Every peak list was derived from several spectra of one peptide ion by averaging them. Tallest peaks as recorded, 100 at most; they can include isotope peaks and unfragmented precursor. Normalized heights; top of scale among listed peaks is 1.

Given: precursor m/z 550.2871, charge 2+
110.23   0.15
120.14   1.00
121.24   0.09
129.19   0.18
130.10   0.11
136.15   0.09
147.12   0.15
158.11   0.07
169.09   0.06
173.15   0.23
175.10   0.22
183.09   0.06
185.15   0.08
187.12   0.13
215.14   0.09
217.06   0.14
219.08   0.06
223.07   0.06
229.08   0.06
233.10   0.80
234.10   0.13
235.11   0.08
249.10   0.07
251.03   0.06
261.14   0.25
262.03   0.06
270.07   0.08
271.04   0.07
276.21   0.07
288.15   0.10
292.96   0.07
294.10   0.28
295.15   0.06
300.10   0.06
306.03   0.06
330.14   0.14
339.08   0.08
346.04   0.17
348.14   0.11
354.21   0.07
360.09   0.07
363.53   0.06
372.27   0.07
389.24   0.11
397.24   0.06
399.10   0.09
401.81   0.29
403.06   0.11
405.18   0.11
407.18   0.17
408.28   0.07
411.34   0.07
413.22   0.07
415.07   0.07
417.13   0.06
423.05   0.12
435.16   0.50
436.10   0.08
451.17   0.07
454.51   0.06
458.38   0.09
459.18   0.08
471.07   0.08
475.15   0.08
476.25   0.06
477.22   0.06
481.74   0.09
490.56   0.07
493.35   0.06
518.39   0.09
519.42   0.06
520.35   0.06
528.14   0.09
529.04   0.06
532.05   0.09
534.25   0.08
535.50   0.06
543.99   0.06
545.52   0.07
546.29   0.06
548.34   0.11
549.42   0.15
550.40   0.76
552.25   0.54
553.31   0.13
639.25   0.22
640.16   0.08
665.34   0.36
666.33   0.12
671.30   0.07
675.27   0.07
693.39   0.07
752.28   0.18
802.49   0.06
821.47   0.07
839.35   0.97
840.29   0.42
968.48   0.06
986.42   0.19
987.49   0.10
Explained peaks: {"120.14": "Imm-F", "839.35": "y7", "233.10": "a2", "840.29": "y7 isotope", "294.10": "y2", "261.14": "b2", "639.25": "y5", "986.42": "y8", "752.28": "y6", "147.12": "y1", "330.14": "b3-18", "423.05": "y3", "405.18": "y3-18", "348.14": "b3", "987.49": "y8 isotope", "640.16": "y5 isotope", "534.25": "y4-18", "276.21": "y2-18", "968.48": "y8-18"}
Putative IDs:
#1 LFSLSEEFK: 99%
Formula: C52H78N10O16
Theoretical neutral mass: 1098.5597 Da
Explained intensity: 37%
Bonds covered: 7 of 8
Order taken from the database: S5-E6

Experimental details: The sample comes from Zea mays. Fragmented by HCD. MS2 resolution: low (0.5 m/z tolerance).